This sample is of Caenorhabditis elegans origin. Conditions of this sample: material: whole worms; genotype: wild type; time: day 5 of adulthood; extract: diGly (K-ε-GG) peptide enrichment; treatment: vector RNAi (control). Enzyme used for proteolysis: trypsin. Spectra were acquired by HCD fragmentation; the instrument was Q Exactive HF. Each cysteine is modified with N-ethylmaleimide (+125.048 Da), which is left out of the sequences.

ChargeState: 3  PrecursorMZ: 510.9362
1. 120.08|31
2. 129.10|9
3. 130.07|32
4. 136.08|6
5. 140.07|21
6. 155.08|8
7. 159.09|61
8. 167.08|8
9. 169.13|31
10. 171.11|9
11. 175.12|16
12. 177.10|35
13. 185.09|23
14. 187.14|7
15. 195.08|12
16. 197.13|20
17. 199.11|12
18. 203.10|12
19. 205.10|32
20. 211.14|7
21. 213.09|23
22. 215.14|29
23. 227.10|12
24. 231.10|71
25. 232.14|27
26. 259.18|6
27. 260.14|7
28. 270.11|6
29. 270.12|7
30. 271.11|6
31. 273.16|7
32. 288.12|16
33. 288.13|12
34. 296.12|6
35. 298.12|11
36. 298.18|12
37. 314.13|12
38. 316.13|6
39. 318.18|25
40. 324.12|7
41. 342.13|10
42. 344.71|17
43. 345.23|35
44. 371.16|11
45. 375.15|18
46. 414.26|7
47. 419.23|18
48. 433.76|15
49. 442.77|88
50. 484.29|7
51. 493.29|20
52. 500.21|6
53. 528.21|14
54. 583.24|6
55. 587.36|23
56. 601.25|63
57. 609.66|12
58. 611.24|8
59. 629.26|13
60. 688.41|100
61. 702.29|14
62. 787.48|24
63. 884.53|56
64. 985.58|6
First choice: ETEWTPVTK[+114.0429]LGR
ID confidence: 99%
Modified residues: a diglycine remnant of ubiquitin on K9
Chemical formula: C67H107N19O22
Backbone bonds with an ion: 9 of 11
Taxon: Caenorhabditis elegans
Residues the ladder does not order: E1-T2, E3-W4
Fragment annotation: 688.41 -> y5+; 442.77 -> y7++; 231.10 -> b2+; 159.09 -> imm W; 884.53 -> y7+; 345.23 -> y3+; 169.13 -> internal-PV-CO; 232.14 -> y2+; 787.48 -> y6+; 587.36 -> y4+; 213.09 -> b2-H2O+; 197.13 -> internal-PV; 493.29 -> y8++; 344.71 -> y5++; 175.12 -> y1+; 433.76 -> y7-H2O++; 528.21 -> b4-H2O+; 629.26 -> b5-H2O+; 203.10 -> a2+; 298.18 -> internal-TPV; 288.13 -> internal-WT; 199.11 -> internal-TP; 298.12 -> internal-EW-H2O; 342.13 -> b3-H2O+; 171.11 -> internal-LG; 484.29 -> y8-H2O++; 260.14 -> internal-WT-CO; 270.12 -> internal-WT-H2O; 985.58 -> y8+; 316.13 -> internal-EW